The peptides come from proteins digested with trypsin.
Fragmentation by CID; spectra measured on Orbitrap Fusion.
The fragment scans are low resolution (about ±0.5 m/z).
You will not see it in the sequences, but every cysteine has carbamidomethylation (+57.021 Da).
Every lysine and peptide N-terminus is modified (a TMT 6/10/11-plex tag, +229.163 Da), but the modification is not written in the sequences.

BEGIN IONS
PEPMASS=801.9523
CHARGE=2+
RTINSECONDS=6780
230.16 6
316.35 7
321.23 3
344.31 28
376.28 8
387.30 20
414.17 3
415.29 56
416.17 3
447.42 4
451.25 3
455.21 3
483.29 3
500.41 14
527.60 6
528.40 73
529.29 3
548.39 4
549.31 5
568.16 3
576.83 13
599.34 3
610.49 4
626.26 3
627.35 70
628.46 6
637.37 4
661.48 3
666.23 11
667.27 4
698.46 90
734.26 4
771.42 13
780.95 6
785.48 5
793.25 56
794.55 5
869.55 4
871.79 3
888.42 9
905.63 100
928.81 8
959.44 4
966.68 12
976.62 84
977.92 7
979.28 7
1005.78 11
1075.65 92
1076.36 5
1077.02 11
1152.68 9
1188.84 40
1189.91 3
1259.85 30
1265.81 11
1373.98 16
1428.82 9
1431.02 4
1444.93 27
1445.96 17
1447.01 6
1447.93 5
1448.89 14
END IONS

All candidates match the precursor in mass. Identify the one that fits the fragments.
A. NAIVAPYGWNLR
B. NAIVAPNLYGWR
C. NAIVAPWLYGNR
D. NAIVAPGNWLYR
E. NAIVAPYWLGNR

D (NAIVAPGNWLYR). Series b and y, matched ions: 11 for A, 11 for B, 11 for C, 16 for D and 11 for E.

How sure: confident
Fragment matches: 451.25 = y3; 637.37 = y4; 905.63 = y7; 976.62 = y8; 1075.65 = y9; 1188.84 = y10; 1259.85 = y11; 344.31 = b1; 415.29 = b2; 528.40 = b3; 627.35 = b4; 698.46 = b5; 966.68 = b8; 1152.68 = b9; 1265.81 = b10; 1428.82 = b11; 321.23 = y2-NH3; 610.49 = b4-NH3; 316.35 = a1; 387.30 = a2; 500.41 = a3; 793.25 = parent-H2O^2; 416.17 = b2 M+1; 529.29 = b3 M+1; 628.46 = b4 M+1; 1189.91 = y10 M+1